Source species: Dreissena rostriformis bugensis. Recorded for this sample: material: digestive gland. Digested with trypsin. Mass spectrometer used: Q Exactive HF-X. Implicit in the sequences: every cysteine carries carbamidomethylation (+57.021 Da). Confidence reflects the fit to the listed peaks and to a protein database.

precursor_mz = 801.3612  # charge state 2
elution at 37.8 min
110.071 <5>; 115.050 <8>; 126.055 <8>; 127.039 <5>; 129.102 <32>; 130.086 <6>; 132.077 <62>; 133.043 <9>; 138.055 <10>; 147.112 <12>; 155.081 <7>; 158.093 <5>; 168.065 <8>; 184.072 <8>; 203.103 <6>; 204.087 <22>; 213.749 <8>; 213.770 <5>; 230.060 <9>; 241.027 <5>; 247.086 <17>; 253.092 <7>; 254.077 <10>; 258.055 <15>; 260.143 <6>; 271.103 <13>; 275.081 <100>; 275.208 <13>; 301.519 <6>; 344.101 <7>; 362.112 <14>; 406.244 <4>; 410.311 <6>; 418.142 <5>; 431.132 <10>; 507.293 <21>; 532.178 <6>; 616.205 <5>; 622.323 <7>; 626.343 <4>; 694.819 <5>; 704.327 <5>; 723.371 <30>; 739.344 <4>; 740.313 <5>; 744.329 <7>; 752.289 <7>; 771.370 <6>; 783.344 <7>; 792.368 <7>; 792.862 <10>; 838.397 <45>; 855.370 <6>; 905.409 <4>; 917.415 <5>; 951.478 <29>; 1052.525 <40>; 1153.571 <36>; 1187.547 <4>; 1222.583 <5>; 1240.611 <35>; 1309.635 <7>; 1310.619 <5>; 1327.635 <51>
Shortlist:
#1 NCSSTTIDTDTMKK: 99%
PTMs: only the fixed ones
Formula: C62H108N18O27S2
Precursor error: +0.4 ppm
Intensity explained: 65%
Bond coverage: 13 of 13
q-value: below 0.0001
Stretches of unproven order: none
Fragment ions: 147.112 is y1, 275.208 is y2, 406.244 is y3, 507.293 is y4, 622.323 is y5, 723.371 is y6, 838.397 is y7, 951.478 is y8, 1052.525 is y9, 1153.571 is y10, 1240.611 is y11, 1327.635 is y12, 744.329 is y13(2+), 275.081 is b2, 362.112 is b3, 129.102 is y1-H2O, 130.086 is y1-NH3, 1222.583 is y11-H2O, 1309.635 is y12-H2O, 1310.619 is y12-NH3, 258.055 is b2-NH3, 344.101 is b3-H2O, 431.132 is b4-H2O, 532.178 is b5-H2O, 247.086 is a2, 203.103 is internal TT, 260.143 is internal MK, 133.043 is imm C(cam)